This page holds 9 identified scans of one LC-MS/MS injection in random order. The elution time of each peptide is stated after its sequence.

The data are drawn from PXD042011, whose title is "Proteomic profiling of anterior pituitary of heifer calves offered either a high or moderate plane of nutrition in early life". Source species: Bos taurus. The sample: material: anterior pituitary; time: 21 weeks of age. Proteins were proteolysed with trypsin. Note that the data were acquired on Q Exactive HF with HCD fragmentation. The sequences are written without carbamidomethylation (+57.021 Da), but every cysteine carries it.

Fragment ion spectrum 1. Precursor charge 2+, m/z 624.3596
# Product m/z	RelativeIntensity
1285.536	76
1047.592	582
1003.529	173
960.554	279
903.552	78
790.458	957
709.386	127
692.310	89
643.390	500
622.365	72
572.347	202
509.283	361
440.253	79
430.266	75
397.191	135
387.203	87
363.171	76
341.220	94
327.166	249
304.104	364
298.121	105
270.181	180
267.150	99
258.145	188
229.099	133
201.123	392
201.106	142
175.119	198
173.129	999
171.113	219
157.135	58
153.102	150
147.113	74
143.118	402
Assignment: SLSGLFANAVLR
Estimated probability: 99%
Peak identities: 173.129 [a2], 790.458 [y7], 1047.592 [y10], 643.390 [y6], 143.118 [int. GL-CO], 201.123 [b2], 960.554 [y9], 327.166 [b4-H2O], 171.113 [int. GL], 572.347 [y5], 175.119 [y1], 258.145 [int. LSG], 440.253 [b5-H2O], 903.552 [y8]
RT: 99.1 min

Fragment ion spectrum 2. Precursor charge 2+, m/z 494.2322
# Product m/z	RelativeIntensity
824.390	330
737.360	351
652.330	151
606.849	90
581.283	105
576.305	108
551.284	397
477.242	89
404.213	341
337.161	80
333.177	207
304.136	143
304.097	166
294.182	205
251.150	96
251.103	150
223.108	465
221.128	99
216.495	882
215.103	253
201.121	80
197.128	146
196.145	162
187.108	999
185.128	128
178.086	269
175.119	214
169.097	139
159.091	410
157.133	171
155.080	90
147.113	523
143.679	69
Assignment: YSWFAGEK
Estimated probability: 99%
Peak identities: 147.113 [y1], 223.108 [a2], 159.091 [imm(W)], 551.284 [y5], 737.360 [y6], 404.213 [y4], 824.390 [y7], 333.177 [y3], 251.103 [b2]
RT: 46.1 min

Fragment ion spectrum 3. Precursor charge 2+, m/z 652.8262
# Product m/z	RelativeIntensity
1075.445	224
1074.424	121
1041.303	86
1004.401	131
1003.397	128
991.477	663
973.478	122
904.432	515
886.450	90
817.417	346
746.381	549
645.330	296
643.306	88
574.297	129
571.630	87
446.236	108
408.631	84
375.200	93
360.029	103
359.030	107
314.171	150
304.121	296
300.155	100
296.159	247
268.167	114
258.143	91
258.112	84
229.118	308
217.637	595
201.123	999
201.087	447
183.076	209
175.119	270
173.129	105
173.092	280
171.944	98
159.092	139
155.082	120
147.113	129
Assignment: EALSSATAQAAER
Estimated probability: 99%
Peak identities: 201.123 [int. LS], 991.477 [y10], 746.381 [y7], 201.087 [b2], 817.417 [y8], 645.330 [y6], 173.092 [a2], 175.119 [y1], 296.159 [b3-H2O], 183.076 [b2-H2O], 314.171 [b3], 574.297 [y5], 973.478 [y10-H2O], 446.236 [y4], 173.129 [int. LS-CO], 375.200 [y3], 886.450 [y9-H2O]
RT: 19.3 min

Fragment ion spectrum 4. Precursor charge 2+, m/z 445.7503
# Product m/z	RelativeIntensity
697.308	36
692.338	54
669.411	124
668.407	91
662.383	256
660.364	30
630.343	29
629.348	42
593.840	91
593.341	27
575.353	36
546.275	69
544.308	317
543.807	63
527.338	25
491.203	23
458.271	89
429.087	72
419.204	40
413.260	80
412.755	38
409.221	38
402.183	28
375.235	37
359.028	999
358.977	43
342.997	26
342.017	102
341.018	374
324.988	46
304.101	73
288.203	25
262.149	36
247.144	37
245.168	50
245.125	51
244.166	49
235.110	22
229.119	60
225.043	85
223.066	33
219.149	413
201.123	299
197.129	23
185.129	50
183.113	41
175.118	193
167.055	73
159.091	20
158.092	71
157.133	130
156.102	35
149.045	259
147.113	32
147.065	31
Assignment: DISSLLSR
Estimated probability: 95%
Peak identities: 201.123 [a2], 662.383 [y6], 175.118 [y1], 158.092 [y1-NH3], 229.119 [b2], 245.125 [y2-NH3], 629.348 [b6], 375.235 [y3], 262.149 [y2], 575.353 [y5]
RT: 55.9 min

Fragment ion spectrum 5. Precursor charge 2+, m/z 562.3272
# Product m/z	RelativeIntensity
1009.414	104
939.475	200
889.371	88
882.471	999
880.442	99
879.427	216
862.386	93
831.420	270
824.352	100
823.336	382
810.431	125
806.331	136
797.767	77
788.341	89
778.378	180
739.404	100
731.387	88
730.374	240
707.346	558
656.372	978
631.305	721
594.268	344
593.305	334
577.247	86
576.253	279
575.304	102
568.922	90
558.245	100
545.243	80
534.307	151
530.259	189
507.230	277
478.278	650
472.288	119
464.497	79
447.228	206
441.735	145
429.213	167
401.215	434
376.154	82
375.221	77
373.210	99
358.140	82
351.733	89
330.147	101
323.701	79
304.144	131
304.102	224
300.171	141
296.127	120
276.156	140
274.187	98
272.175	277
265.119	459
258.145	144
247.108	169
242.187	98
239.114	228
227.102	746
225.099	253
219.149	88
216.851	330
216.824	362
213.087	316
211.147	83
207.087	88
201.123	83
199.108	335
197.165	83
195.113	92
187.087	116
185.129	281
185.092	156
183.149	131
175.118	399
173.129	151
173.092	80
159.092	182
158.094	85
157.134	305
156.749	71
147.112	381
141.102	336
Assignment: KLPEPSPVTR
Estimated probability: 90%
Peak identities: 882.471 [y8], 656.372 [y6], 175.118 [y1], 441.735 [y8 2+], 472.288 [y4], 242.187 [b2], 158.094 [y1-NH3], 375.221 [b7 2+]
Probably mixed in: HTGPNSPDTANDGFVR (3+), giving 239.114 [b2], 274.187 [y2], 478.278 [y4], 507.230 [b5], 593.305 [y5], 707.346 [y6], 879.427 [y8]
RT: 20.0 min

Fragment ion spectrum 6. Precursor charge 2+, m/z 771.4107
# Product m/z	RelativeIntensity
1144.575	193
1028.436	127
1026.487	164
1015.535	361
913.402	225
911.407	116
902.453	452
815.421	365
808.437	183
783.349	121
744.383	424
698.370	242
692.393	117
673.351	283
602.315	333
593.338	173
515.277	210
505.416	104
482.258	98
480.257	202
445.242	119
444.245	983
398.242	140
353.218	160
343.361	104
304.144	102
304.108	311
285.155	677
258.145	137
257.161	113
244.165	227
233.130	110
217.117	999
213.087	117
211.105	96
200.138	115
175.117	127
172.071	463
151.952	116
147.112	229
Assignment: GNLLELSAAASAPAEK
Estimated probability: 99%
Peak identities: 444.245 [y4], 285.155 [b3], 172.071 [b2], 902.453 [y10], 744.383 [y8], 815.421 [y9], 1015.535 [y11], 602.315 [y6], 673.351 [y7], 147.112 [y1], 515.277 [y5], 1144.575 [y12], 398.242 [b4], 258.145 [y2-H2O], 257.161 [a3]
RT: 59.0 min

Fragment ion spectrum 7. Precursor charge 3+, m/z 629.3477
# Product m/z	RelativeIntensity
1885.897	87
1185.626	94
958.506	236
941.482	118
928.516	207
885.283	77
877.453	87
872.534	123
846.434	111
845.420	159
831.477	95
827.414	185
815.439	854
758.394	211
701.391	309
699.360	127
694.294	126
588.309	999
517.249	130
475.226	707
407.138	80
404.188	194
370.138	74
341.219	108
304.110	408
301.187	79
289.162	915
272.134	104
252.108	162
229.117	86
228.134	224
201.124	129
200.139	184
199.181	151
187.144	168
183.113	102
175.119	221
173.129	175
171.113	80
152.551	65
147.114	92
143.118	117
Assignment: GGHPPAIQSLLNLLADNR
Estimated probability: 99%
Peak identities: 588.309 [y5], 289.162 [y2], 815.439 [y7], 475.226 [y4], 701.391 [y6], 958.506 [b10], 228.134 [int. LN], 175.119 [y1], 758.394 [b8], 928.516 [y8], 404.188 [y3], 827.414 [b9-H2O], 200.139 [int. LN-CO], 173.129 [int. SL-CO], 252.108 [b3], 845.420 [b9], 517.249 [b6], 201.124 [int. SL], 941.482 [b10-NH3], 341.219 [int. LLN], 272.134 [y2-NH3], 183.113 [int. SL-H2O], 1185.626 [b12]
RT: 97.4 min

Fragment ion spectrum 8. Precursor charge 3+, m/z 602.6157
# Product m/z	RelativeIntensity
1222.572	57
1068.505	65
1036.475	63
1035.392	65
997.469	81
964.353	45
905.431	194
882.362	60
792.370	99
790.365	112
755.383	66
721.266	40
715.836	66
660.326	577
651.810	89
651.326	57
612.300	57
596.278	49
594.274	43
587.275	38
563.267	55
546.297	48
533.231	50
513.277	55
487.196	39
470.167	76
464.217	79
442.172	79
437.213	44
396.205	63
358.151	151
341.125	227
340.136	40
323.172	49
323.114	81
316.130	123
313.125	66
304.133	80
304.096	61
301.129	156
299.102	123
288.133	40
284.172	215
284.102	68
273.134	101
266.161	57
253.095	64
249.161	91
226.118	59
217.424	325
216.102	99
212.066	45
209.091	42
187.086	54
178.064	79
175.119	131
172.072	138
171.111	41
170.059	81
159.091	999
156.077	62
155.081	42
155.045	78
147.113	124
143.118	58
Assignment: GNWEPPQNQNQTQHK
Estimated probability: 99%
Peak identities: 159.091 [imm(W)], 660.326 [y11 2+], 341.125 [b3-NH3], 284.172 [y2], 301.129 [int. NW], 358.151 [b3], 172.072 [b2], 147.113 [y1], 316.130 [int. WE], 273.134 [int. NW-CO], 651.810 [y11-NH3 2+], 997.469 [y8], 155.045 [b2-NH3], 470.167 [b4-NH3], 715.836 [y12-H2O 2+], 755.383 [y6], 226.118 [int. PQ], 651.326 [y11-H2O 2+], 266.161 [y2-H2O], 513.277 [y4], 563.267 [y9 2+], 323.172 [int. PPQ], 437.213 [int. PPQN], 340.136 [b3-H2O], 288.133 [int. WE-CO], 487.196 [b4]
RT: 15.9 min

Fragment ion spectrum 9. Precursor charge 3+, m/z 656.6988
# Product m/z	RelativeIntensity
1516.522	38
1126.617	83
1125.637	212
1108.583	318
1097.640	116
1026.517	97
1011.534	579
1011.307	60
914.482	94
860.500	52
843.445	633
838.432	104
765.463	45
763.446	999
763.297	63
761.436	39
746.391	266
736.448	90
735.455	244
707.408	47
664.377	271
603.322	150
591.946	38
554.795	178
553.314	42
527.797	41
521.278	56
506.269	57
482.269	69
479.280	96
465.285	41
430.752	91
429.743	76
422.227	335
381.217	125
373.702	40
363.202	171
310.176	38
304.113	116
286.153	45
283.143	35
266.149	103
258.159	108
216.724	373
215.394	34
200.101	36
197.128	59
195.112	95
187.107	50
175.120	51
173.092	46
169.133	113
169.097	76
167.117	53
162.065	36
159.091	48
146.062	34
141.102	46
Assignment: VPERAPLPPPAPPQFQAR
Estimated probability: 99%
Peak identities: 763.446 [b7], 843.445 [y7], 1011.534 [y9], 422.227 [y7 2+], 1108.583 [y10], 664.377 [int. PERAPL], 746.391 [y6], 1125.637 [b11], 554.795 [y10 2+], 363.202 [int. PPPA], 603.322 [y11 2+], 1097.640 [a11], 169.133 [a2], 266.149 [int. PPA], 479.280 [b9 2+], 195.112 [int. PP], 914.482 [y8], 430.752 [b8 2+], 169.097 [int. AP], 482.269 [b4], 197.128 [b2], 506.269 [y9 2+], 521.278 [y4], 167.117 [int. PP-CO], 860.500 [b8], 175.120 [y1], 141.102 [int. AP-CO], 553.314 [b5], 527.797 [b10 2+], 373.702 [y6 2+], 200.101 [int. QA]
RT: 50.7 min